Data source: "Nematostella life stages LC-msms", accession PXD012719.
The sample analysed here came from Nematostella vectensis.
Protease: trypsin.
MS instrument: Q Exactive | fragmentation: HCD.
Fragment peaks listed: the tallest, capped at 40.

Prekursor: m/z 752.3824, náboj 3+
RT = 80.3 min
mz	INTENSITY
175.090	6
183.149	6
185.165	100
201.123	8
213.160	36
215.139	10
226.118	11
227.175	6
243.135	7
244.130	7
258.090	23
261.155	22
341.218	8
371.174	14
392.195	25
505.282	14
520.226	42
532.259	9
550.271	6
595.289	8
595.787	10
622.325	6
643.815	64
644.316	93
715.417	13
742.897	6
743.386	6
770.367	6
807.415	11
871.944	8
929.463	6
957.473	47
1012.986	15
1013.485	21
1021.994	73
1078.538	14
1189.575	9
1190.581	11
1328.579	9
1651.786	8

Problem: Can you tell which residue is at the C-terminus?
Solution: It is lysine (K).

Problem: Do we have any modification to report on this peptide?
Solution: The answer is no.

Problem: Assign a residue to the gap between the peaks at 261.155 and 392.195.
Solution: The gap amounts to 131.040; the matching residue is methionine (M) at residue mass 131.040.

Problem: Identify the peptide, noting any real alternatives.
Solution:
1. VLEGNEEQIREENPLLMNK (0.99)

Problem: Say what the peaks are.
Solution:
- 185.165: a2+
- 213.160: b2+
- 215.139: internal LE-CO
- 227.175: internal LL
- 243.135: internal LE
- 244.130: y2-NH3+
- 261.155: y2+
- 392.195: y3+
- 505.282: y4+
- 622.325: y10++
- 715.417: y6+
- 742.897: y12++
- 807.415: y13++
- 871.944: y14++
- 957.473: y16++
- 1012.986: y17-H2O++
- 1013.485: y17-NH3++
- 1021.994: y17++
- 1078.538: y18++

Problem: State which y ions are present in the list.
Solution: y2, y3, y4, y6, y10, y12, y13, y14, y16, y17 and y18.

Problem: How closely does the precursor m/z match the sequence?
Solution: The calculated m/z is 752.3827, so the error is -0.4 ppm.